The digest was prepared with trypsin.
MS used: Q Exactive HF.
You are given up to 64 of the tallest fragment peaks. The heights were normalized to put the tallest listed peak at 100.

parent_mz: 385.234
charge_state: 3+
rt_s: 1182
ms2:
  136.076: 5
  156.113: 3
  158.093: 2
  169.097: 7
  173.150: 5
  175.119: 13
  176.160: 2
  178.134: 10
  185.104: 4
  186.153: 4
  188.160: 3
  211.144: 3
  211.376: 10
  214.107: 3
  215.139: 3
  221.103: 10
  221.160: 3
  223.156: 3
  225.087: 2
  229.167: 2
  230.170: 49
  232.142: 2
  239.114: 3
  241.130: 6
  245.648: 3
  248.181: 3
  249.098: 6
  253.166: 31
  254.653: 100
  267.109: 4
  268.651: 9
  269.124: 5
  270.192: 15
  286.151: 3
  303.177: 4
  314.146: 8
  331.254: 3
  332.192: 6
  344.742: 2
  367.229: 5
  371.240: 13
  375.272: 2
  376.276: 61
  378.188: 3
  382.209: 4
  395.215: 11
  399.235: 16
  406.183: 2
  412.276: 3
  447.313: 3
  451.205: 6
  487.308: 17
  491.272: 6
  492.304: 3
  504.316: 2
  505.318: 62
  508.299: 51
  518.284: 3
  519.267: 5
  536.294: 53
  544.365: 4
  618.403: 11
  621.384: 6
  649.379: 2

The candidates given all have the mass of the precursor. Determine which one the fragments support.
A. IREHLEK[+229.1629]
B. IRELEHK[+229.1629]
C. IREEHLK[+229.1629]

A

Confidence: 95%
Identified fragments: 505.318 -> y2, 376.276 -> y1, 536.294 -> b4, 508.299 -> a4, 230.170 -> intact tag, 253.166 -> y2²⁺, 487.308 -> y2-H2O, 399.235 -> b3, 270.192 -> b2, 371.240 -> a3, 618.403 -> y3, 268.651 -> b4²⁺, 249.098 -> internal EH-H2O, 621.384 -> a5, 519.267 -> b4-NH3, 267.109 -> internal EH, 382.209 -> b3-NH3, 286.151 -> internal RE, 239.114 -> internal EH-CO, 518.284 -> b4-H2O, 649.379 -> b5